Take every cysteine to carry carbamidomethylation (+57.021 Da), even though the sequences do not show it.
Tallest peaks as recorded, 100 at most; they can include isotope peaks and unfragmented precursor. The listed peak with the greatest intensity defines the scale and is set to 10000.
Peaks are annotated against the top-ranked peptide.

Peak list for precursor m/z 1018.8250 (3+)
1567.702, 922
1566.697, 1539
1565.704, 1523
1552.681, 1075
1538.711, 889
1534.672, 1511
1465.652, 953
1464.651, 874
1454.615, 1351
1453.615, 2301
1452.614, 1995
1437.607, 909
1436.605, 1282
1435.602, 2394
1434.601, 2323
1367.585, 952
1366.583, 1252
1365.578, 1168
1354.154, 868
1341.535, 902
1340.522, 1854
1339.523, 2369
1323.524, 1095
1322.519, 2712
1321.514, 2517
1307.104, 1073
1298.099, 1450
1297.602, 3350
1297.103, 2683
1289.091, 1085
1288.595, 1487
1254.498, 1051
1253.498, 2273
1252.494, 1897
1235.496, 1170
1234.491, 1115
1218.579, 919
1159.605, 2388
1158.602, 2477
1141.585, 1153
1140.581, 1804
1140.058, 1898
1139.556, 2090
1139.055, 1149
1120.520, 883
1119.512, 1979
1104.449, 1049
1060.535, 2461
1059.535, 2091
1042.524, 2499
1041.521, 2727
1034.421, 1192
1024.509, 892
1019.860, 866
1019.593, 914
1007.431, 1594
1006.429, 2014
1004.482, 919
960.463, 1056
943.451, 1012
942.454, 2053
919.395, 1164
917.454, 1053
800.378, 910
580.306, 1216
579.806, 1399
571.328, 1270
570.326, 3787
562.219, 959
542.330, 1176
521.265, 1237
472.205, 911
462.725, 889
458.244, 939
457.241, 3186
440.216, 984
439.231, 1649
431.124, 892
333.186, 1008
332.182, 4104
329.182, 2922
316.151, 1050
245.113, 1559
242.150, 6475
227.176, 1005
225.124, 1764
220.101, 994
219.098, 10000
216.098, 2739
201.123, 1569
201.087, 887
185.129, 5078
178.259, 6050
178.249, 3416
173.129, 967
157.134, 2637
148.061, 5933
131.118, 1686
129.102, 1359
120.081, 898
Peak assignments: 148.06 y1, 201.09 y2-H2O, 219.10 y2, 220.10 y2+i, 225.12 b2-NH3, 242.15 b2, 316.15 internal ISD, 329.18 b3, 332.18 y3, 333.19 y3+i, 439.23 b4-H2O, 440.22 b4-NH3, 457.24 b4, 458.24 b4+i, 542.33 a5, 570.33 b5, 571.33 b5+i, 942.45 b9-H2O, 943.45 b9-H2O+i, 960.46 b9, 1041.52 b10-H2O, 1042.52 b10-H2O+i, 1059.54 b10, 1060.54 b10+i, 1139.06 b21^2, 1139.56 b21^2+i, 1140.06 b21^2+2i, 1140.58 b11-H2O, 1141.59 b11-H2O+i, 1158.60 b11, 1159.61 b11+i, 1297.10 b24-NH3^2, 1297.60 b24-NH3^2+i, 1298.10 b24-NH3^2+2i, 1565.70 y14, 1566.70 y14+i, 1567.70 y14+2i
Best candidate: LQSQISDTSVVLSMDNSRSLDMDSIIAE
Estimated confidence: 99%
Modifications: none; Elemental formula: C125H212N34O50S2; Monoisotopic mass: 3053.4533 Da; Backbone bonds with an ion: 12 of 27; From protein: Keratin, type II cytoskeletal 8 (KRT8, P05787); Protein positions: 235-262; Organism: Homo sapiens; Residues the ladder does not order: L1-Q2, S6-S9, L12-M14, D15-D21, M22-I25

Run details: Sampled organism(s): Homo sapiens. The study examines how ACAD10 and ACAD11 metabolize 4-hydroxy fatty acids and how ACAD10 is internally cleaved during maturation. This dataset contains proteomic analysis of HA-tagged ACAD10 pulled down from HepG2 cells, used to map the internal cleavage site of ACAD10 by searching with trypsin or GluC (semi-specific) digestion settings. The digestion used Glu-C. Instrument: Orbitrap Fusion Lumos, HCD.